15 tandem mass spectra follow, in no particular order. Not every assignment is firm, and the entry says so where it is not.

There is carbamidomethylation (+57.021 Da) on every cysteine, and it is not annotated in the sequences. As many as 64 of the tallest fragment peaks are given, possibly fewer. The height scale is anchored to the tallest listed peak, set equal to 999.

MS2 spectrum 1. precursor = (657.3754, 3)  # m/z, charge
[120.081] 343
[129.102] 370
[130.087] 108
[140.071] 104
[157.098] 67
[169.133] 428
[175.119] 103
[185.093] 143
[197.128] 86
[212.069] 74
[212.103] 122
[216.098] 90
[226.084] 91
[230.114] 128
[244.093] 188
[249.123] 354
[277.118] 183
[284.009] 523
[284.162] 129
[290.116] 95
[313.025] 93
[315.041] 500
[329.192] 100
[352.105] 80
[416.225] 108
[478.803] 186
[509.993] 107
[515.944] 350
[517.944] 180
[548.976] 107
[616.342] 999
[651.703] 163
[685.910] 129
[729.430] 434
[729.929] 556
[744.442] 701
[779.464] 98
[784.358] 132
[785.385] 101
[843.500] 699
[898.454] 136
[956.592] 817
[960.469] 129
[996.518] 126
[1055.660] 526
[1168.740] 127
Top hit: QTSPVSAMLVLVKSLSGPR (confident, 99%)
Interpreted peaks: 157.098 (internal-SP-28), 169.133 (internal-PV-28), 175.119 (y1), 185.093 (internal-SP), 197.128 (internal-PV), 212.103 (b2-18), 230.114 (b2), 284.162 (internal-SPV), 290.116 (internal-SAM), 329.192 (y3), 416.225 (y4), 478.803 (y9^2+), 616.342 (y6), 651.703 (precursor-17^3+), 685.910 (y13^2+), 729.430 (y14^2+), 729.929 (y14^2+ M+1), 744.442 (y7), 784.358 (b8-18), 843.500 (y8), 956.592 (y9), 996.518 (b10-18), 1055.660 (y10), 1168.740 (y11)

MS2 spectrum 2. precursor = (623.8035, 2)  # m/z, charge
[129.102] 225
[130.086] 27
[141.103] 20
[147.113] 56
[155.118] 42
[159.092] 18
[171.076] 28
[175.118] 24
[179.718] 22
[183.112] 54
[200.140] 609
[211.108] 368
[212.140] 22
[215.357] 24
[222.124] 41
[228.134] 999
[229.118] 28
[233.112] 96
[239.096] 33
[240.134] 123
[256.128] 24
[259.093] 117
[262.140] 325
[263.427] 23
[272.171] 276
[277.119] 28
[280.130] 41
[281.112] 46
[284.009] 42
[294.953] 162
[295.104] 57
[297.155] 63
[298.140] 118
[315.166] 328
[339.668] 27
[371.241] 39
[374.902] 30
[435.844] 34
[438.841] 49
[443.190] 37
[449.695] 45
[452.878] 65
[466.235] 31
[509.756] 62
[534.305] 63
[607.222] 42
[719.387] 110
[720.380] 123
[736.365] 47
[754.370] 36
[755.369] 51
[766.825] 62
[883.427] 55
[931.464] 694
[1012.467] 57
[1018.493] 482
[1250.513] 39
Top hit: NLSPDGQYVPR picked at isotope +1 (fairly confident, 90%)
Interpreted peaks: 175.118 (y1), 200.140 (a2), 211.108 (b2-17), 228.134 (b2), 272.171 (y2), 297.155 (b3-18), 298.140 (b3-17), 315.166 (b3), 371.241 (y3), 466.235 (y8^2+), 509.756 (y9^2+), 534.305 (y4), 719.387 (y6), 931.464 (y8), 1018.493 (y9)

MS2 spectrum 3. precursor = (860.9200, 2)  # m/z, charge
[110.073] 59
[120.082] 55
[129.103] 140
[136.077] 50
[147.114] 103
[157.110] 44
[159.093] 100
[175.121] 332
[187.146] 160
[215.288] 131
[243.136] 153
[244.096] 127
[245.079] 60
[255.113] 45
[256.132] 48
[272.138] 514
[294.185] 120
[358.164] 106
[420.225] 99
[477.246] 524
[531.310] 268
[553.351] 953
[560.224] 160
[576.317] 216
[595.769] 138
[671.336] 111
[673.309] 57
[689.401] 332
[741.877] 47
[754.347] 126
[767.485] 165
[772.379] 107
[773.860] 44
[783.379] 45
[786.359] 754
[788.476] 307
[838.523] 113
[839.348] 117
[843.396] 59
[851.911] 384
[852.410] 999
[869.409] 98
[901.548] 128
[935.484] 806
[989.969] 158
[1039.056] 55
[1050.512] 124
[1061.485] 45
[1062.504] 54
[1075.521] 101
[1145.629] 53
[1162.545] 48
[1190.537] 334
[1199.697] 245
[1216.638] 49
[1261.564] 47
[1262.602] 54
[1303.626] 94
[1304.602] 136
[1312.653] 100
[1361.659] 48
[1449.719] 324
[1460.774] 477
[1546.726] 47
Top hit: RDHYVDFQELGWR (confident, 99%)
Interpreted peaks: 110.073 (immonium H), 120.082 (immonium F), 136.077 (immonium Y), 157.110 (y1-18), 159.093 (immonium W), 175.121 (y1), 243.136 (internal-EL), 255.113 (b2-17), 272.138 (b2), 531.310 (y4), 595.769 (b9^2+), 671.336 (b5), 773.860 (b12^2+), 786.359 (b6), 851.911 (precursor-18^2+), 852.410 (precursor-17^2+), 935.484 (y7), 1050.512 (y8), 1061.485 (b8), 1162.545 (a9), 1190.537 (b9), 1303.626 (b10), 1312.653 (y10), 1449.719 (y11), 1546.726 (b12)

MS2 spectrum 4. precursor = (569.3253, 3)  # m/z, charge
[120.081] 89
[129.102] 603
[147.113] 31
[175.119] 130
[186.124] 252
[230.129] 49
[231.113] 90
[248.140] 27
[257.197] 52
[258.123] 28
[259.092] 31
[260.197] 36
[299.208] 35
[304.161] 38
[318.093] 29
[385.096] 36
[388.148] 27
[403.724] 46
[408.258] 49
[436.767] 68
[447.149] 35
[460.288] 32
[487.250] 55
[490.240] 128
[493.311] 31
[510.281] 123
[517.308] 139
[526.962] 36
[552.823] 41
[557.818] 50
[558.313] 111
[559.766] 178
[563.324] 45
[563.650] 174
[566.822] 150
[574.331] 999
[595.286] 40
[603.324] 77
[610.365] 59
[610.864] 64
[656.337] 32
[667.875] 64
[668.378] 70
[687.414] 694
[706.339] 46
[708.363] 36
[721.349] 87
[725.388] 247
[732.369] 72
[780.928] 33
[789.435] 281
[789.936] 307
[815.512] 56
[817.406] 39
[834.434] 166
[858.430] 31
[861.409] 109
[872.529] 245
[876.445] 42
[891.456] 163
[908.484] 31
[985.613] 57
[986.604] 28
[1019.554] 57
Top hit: KKDDSFLGKLGGTLAR (confident, 99%)
Interpreted peaks: 120.081 (immonium F), 129.102 (b2^2+), 175.119 (y1), 186.124 (internal-GK), 257.197 (b2), 299.208 (internal-LGK), 318.093 (internal-DDS), 408.258 (y8^2+), 436.767 (y9^2+), 460.288 (y4), 487.250 (b4), 493.311 (y10^2+), 510.281 (b9^2+), 517.308 (y5), 557.818 (b10-18^2+), 558.313 (b10-17^2+), 563.324 (precursor-18^3+), 563.650 (precursor-17^3+), 566.822 (b10^2+), 574.331 (y6), 610.365 (y12^2+), 610.864 (y12^2+ M+1), 667.875 (y13^2+), 668.378 (y13^2+ M+1), 687.414 (y7), 721.349 (b6), 725.388 (y14^2+), 780.928 (y15-17^2+), 789.435 (y15^2+), 789.936 (y15^2+ M+1), 815.512 (y8), 817.406 (b7-17), 834.434 (b7), 872.529 (y9), 891.456 (b8), 985.613 (y10), 1019.554 (b9)

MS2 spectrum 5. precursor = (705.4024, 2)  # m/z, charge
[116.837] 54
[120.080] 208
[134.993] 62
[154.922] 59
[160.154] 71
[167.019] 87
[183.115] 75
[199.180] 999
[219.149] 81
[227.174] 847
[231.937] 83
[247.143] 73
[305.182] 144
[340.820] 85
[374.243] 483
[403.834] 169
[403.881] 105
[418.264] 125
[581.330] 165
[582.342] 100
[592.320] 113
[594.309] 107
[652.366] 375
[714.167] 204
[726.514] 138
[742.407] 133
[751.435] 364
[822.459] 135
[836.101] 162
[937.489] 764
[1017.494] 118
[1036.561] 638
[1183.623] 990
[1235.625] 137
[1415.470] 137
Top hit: LIFVDAVAYLTGK (confident, 99%)
Interpreted peaks: 120.080 (immonium F), 199.180 (a2), 219.149 (internal-FV-28), 227.174 (b2), 247.143 (internal-FV), 305.182 (y3), 374.243 (b3), 418.264 (y4), 581.330 (y5), 592.320 (y11^2+), 652.366 (y6), 751.435 (y7), 822.459 (y8), 937.489 (y9), 1036.561 (y10), 1183.623 (y11)

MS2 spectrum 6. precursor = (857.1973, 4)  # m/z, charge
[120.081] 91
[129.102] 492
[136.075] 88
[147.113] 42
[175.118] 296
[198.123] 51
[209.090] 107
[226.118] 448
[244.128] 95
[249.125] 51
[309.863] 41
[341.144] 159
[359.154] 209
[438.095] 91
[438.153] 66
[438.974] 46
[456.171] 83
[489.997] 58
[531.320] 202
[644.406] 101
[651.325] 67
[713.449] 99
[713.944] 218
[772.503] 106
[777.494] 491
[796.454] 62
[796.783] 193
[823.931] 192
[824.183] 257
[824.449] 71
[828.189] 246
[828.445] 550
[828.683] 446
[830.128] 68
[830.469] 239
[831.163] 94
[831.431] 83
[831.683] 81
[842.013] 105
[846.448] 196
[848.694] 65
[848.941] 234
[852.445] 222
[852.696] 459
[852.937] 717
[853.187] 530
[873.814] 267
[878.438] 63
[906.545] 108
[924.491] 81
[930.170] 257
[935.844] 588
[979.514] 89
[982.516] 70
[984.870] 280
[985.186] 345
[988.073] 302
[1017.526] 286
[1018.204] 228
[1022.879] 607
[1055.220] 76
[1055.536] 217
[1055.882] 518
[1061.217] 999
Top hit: DKDNFWMTRQEYQEKGVRVLEKLGVTVR picked at isotope +1 (fairly confident, 85%)
Interpreted peaks: 120.081 (immonium F), 136.075 (immonium Y), 175.118 (y1), 226.118 (b2-18), 244.128 (b2), 341.144 (b3-18), 359.154 (b3), 456.171 (b4-17), 531.320 (y5), 644.406 (y6), 713.449 (y13^2+), 713.944 (y13^2+ M+1), 772.503 (y7), 777.494 (y14^2+), 796.454 (y20^3+), 796.783 (y20^3+ M+1), 828.189 (y27^4+), 828.445 (y27^4+ M+1), 830.128 (y21^3+), 830.469 (y21^3+ M+1), 842.013 (y15^2+), 852.445 (precursor-18^4+), 852.696 (precursor-17^4+), 873.814 (y22^3+), 935.844 (y23^3+), 984.870 (y24^3+), 1017.526 (b25^3+), 1022.879 (y25^3+), 1061.217 (y26^3+)

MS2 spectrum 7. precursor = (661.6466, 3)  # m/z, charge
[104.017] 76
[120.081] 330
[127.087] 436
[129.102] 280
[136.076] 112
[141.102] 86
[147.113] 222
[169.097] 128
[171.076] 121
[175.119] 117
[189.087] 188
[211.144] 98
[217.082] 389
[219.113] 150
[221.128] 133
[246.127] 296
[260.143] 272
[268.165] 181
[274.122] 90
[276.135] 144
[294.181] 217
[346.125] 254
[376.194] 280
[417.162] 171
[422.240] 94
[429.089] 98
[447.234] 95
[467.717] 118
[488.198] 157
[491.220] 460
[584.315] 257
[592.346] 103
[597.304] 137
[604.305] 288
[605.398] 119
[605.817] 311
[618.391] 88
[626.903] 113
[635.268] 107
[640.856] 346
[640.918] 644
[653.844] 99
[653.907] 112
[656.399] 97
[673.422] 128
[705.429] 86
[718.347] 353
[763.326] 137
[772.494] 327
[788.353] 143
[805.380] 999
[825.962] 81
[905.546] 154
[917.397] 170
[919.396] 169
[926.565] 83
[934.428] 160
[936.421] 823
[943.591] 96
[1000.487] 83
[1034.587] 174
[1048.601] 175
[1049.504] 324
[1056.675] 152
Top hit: TDEAAFQK(carb)LMSNLDSNR (confident, 99%)
Interpreted peaks: 120.081 (immonium F), 175.119 (y1), 189.087 (a2), 217.082 (b2), 219.113 (internal-AF), 276.135 (internal-FQ), 346.125 (b3), 376.194 (y3), 417.162 (b4), 447.234 (internal-FQK(carb)), 467.717 (b8^2+), 488.198 (b5), 491.220 (y4), 604.305 (y5), 635.268 (b6), 718.347 (y6), 763.326 (b7), 788.353 (y7-17), 805.380 (y7), 917.397 (b8-17), 919.396 (y8-17), 934.428 (b8), 936.421 (y8), 1049.504 (y9)

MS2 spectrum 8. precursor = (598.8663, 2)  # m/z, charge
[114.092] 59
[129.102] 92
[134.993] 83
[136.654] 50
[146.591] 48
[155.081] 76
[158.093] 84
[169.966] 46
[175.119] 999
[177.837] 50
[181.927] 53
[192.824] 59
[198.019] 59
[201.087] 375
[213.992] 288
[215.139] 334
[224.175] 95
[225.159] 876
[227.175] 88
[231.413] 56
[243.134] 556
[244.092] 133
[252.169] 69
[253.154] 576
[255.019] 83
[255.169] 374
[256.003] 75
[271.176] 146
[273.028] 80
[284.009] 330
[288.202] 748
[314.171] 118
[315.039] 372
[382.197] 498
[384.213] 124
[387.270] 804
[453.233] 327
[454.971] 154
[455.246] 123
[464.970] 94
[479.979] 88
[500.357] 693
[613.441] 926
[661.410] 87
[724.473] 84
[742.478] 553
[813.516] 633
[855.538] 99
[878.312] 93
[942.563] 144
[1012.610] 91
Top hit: (ac)-VLEAELLVLR (confident, 99%)
Interpreted peaks: 114.092 (a1), 158.093 (y1-17), 175.119 (y1), 201.087 (internal-EA), 215.139 (internal-LE-28), 227.175 (a2), 243.134 (internal-LE), 255.169 (b2), 271.176 (y2-17), 288.202 (y2), 314.171 (internal-LEA), 384.213 (b3), 387.270 (y3), 455.246 (b4), 500.357 (y4), 613.441 (y5), 724.473 (y6-18), 742.478 (y6), 813.516 (y7), 942.563 (y8)

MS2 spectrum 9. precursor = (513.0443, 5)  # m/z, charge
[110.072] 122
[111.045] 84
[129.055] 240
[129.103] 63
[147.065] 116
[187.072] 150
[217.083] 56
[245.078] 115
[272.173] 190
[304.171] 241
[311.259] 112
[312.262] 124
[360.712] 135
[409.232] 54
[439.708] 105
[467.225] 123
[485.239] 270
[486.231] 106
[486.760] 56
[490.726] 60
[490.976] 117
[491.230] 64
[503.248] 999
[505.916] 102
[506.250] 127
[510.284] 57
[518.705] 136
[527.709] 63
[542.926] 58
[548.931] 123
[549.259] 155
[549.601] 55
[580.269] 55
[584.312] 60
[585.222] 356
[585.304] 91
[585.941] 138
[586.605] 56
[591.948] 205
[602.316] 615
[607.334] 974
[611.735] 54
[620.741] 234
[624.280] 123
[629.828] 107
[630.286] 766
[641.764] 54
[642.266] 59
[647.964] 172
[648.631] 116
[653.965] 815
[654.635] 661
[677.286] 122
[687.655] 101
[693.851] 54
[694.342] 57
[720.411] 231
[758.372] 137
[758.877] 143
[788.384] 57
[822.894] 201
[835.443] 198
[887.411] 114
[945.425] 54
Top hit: KSGTEVADEEEEREHDLPTHPR (confident, 99%)
Interpreted peaks: 110.072 (immonium H), 187.072 (internal-AD), 217.083 (internal-DE-28), 245.078 (internal-DE), 272.173 (y2), 304.171 (y5^2+), 360.712 (y6^2+), 409.232 (y3), 485.239 (b5-18), 486.760 (y8^2+), 503.248 (b5), 505.916 (y12^3+), 506.250 (y12^3+ M+1), 510.284 (y4), 548.931 (y13^3+), 584.312 (b6-18), 591.948 (y14^3+), 602.316 (b6), 607.334 (y5), 630.286 (y15^3+), 653.965 (y16^3+), 693.851 (y11^2+), 720.411 (y6), 758.372 (y12^2+), 758.877 (y12^2+ M+1), 788.384 (b8), 822.894 (y13^2+), 835.443 (y7), 887.411 (y14^2+)

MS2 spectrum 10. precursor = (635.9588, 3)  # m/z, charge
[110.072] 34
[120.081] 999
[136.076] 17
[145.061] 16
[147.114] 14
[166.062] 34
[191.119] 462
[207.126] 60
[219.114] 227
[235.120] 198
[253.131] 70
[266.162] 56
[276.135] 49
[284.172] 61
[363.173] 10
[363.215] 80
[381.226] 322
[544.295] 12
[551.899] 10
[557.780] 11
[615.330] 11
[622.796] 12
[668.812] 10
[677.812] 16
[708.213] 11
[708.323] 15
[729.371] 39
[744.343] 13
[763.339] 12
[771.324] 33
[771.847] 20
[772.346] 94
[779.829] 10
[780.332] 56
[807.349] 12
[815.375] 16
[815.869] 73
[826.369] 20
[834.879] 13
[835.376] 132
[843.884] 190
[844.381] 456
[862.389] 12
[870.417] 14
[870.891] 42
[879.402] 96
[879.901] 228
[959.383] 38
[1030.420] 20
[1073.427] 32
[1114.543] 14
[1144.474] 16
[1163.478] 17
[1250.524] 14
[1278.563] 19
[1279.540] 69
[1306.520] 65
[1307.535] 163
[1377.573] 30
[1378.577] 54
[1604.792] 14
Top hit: FAGSGNEENRN(deam)NAYPHK (tentative, 55%); FAGSGNEEN(deam)RNNAYPHK (doubtful, 35%)
Interpreted peaks for the leading candidate: 110.072 (immonium H), 120.081 (immonium F), 136.076 (immonium Y), 145.061 (internal-GS), 147.114 (y1), 191.119 (y3^2+), 207.126 (internal-PH-28), 219.114 (b2), 235.120 (internal-PH), 266.162 (y2-18), 276.135 (b3), 284.172 (y2), 363.173 (b4), 363.215 (y3-18), 381.226 (y3), 544.295 (y4), 557.780 (y9^2+), 615.330 (y5), 677.812 (y11-18^2+), 729.371 (y6), 763.339 (y13-18^2+), 772.346 (y13^2+), 807.349 (y14-17^2+), 815.869 (y14^2+), 835.376 (y15-18^2+), 844.381 (y7), 870.891 (y16-18^2+), 879.901 (y16^2+), 1114.543 (y9)

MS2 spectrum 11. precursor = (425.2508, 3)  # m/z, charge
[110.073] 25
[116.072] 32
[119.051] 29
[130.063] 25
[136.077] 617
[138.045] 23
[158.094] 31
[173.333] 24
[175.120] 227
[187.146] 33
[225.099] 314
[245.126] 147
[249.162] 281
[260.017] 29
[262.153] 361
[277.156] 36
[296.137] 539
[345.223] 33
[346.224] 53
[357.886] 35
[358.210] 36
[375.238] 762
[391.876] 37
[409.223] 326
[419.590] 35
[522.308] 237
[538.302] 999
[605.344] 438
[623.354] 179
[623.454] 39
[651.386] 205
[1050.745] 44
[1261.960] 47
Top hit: SHALLTLYISR (confident, 99%)
Interpreted peaks: 110.073 (immonium H), 136.077 (immonium Y), 158.094 (y1-17), 175.120 (y1), 225.099 (b2), 245.126 (y2-17), 249.162 (internal-LY-28), 262.153 (y2), 277.156 (internal-LY), 296.137 (b3), 358.210 (y3-17), 375.238 (y3), 409.223 (b4), 522.308 (b5), 538.302 (y4), 605.344 (b6-18), 623.354 (b6), 651.386 (y5)

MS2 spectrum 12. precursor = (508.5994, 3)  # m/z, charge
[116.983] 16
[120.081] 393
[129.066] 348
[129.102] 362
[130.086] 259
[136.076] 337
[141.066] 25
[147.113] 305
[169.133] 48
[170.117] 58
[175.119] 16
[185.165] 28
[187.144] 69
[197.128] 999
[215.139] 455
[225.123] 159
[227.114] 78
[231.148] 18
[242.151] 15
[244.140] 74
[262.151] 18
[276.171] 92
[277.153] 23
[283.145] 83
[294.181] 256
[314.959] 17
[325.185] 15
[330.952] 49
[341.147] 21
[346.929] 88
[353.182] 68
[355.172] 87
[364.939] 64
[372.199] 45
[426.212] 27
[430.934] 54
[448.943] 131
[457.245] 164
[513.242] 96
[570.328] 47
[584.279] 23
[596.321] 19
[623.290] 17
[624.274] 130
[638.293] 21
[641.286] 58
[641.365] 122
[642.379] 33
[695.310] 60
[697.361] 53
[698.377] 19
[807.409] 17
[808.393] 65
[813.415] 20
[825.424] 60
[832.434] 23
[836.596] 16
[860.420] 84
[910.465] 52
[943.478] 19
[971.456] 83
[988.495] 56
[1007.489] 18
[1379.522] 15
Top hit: EIQSRPGN(deam)ALYFK (confident, 99%)
Interpreted peaks: 120.081 (immonium F), 129.102 (y1-18), 130.086 (y1-17), 136.076 (immonium Y), 147.113 (y1), 215.139 (a2), 225.123 (b2-18), 242.151 (internal-IQ), 244.140 (internal-SR), 276.171 (y2-18), 277.153 (y2-17), 294.181 (y2), 341.147 (internal-PGN(deam)A), 353.182 (b3-18), 372.199 (internal-QSR), 426.212 (internal-RPGN(deam)), 457.245 (y3), 570.328 (y4), 641.365 (y5), 813.415 (y7), 910.465 (y8)

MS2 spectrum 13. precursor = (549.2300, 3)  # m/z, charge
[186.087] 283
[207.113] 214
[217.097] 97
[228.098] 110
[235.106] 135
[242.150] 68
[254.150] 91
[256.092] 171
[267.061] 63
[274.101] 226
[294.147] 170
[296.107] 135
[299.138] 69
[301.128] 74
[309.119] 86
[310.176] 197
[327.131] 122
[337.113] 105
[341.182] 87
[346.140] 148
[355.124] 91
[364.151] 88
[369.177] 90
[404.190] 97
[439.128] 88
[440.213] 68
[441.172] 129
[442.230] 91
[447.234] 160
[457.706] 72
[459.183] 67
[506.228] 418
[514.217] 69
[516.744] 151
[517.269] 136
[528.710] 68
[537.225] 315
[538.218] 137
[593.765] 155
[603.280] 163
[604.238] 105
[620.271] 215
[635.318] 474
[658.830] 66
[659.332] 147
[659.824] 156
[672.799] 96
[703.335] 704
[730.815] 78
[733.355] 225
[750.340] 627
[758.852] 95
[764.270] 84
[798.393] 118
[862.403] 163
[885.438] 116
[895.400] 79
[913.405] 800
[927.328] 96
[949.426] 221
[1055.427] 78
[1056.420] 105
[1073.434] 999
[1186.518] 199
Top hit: NADGTICYDSTHYK picked at isotope +1 (fairly confident, 90%)
Interpreted peaks: 186.087 (b2), 256.092 (internal-DGT-18), 274.101 (internal-DGT), 301.128 (internal-HY), 310.176 (y2), 439.128 (internal-CYD), 441.172 (b5-18), 447.234 (y3), 459.183 (b5), 528.710 (y8-17^2+), 537.225 (y8^2+), 593.765 (y9^2+), 635.318 (y5), 672.799 (y11^2+), 750.340 (y6), 895.400 (y7-18), 913.405 (y7), 1055.427 (y8-18), 1073.434 (y8), 1186.518 (y9)

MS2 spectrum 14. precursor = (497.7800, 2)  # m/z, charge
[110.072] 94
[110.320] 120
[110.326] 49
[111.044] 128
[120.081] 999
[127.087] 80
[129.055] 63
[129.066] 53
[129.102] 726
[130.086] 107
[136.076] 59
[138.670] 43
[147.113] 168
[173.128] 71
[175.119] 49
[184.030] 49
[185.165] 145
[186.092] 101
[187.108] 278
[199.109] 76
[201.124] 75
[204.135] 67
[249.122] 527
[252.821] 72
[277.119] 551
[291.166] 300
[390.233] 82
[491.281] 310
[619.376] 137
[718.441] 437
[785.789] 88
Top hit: FEVKTVSGK (confident, 99%)
Interpreted peaks: 120.081 (immonium F), 129.102 (y1-18), 130.086 (y1-17), 147.113 (y1), 173.128 (internal-TV-28), 187.108 (y2-17), 201.124 (internal-TV), 204.135 (y2), 249.122 (a2), 277.119 (b2), 291.166 (y3), 390.233 (y4), 491.281 (y5), 619.376 (y6), 718.441 (y7)

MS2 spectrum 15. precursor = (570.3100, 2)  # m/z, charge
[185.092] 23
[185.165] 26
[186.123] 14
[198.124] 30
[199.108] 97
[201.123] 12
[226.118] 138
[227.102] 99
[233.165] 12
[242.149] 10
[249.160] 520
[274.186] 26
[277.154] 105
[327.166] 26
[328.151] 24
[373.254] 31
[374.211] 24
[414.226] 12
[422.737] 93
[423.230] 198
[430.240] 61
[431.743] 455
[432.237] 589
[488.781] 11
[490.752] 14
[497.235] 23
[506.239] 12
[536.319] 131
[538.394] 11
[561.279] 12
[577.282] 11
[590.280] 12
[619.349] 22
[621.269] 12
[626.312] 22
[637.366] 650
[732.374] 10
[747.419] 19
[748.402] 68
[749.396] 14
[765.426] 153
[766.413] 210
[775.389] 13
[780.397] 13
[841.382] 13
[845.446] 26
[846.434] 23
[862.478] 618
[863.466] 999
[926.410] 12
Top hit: YLPQ(deam)TYVVR (confident, 98%)
Interpreted peaks: 199.108 (internal-PQ(deam)-28), 227.102 (internal-PQ(deam)), 249.160 (a2), 274.186 (y2), 277.154 (b2), 328.151 (internal-PQ(deam)T), 373.254 (y3), 374.211 (b3), 423.230 (y7-18^2+), 432.237 (y7^2+), 488.781 (y8^2+), 536.319 (y4), 590.280 (internal-PQ(deam)TYV), 619.349 (y5-18), 637.366 (y5), 748.402 (y6-18), 749.396 (y6-17), 766.413 (y6), 845.446 (y7-18), 846.434 (y7-17), 863.466 (y7)

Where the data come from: organism=Homo sapiens. The proteins underwent trypsin digestion. Fragmentation type: HCD.